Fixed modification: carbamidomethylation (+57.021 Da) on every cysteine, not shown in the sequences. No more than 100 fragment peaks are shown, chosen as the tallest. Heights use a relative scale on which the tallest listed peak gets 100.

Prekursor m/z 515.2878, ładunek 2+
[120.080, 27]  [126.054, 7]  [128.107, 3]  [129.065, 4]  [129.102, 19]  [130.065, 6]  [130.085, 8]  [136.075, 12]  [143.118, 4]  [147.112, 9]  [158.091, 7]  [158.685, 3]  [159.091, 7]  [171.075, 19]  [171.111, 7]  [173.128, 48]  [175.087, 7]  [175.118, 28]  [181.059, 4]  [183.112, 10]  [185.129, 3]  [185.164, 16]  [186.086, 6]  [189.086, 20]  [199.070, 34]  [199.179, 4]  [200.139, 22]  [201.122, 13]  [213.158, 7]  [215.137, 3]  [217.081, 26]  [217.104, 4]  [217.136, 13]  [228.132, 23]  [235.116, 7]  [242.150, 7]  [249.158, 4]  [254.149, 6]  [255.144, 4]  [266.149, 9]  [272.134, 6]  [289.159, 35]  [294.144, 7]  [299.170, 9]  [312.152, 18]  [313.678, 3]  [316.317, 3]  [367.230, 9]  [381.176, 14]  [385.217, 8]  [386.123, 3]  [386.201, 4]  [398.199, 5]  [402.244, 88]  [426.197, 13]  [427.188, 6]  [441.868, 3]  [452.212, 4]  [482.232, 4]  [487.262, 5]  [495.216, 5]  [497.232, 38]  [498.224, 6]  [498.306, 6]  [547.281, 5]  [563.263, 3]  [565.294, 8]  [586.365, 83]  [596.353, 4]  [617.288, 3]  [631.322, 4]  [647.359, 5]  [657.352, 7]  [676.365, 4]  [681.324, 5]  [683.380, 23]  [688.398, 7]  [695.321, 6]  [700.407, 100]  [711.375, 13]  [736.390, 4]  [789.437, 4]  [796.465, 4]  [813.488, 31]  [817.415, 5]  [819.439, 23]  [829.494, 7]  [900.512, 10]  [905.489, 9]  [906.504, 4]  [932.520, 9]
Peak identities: {"y1 +R": 175.118, "y2 +N": 289.159, "y3 +L": 402.244, "y5 +AL": 586.365, "y6 +N": 700.407, "y7 +L": 813.488, "y8 +S": 900.512, "b2 +ES": 217.081, "y1-17": 158.091, "y2-17": 272.134, "y3-17": 385.217, "y4-17": 498.306, "y6-17": 683.380, "y7-17": 796.465, "b2-18": 199.070, "b3-18": 312.152, "b4-18": 426.197, "b5-18": 497.232, "a2": 189.086, "int(SL-28)": 173.128, "int(SL-18)": 183.112, "int(AL)": 185.129, "int(NA)": 186.086, "int(LN-28)": 200.139, "int(SL)": 201.122, "int(LN)": 228.132, "int(LNA)": 299.170, "int(SLNA)": 386.201}
Suggested sequence: ESLNALLNR [high]
Mods: none
Molecular formula: C43H76N14O15
Calculated mass: 1028.5615 Da
Mass error: -0.4 ppm
Matched intensity: 62%
Protein: Intracellular phospholipase A2 (ipla-2, Q20500)
Measured neutral mass: 1028.561 Da
Order taken from the database: A5-L6

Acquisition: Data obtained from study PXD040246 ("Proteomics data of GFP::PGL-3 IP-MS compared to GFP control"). Sample: Caenorhabditis elegans. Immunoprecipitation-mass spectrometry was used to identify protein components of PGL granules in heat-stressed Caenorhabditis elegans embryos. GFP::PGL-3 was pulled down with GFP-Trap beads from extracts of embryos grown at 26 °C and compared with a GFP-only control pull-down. Conditions of this sample: material: embryos; treatment: heat stress (26 °C); extract: GFP-Trap immunoprecipitation. Protease: trypsin. The instrument in this experiment was Orbitrap Exploris 480; ions were fragmented by HCD.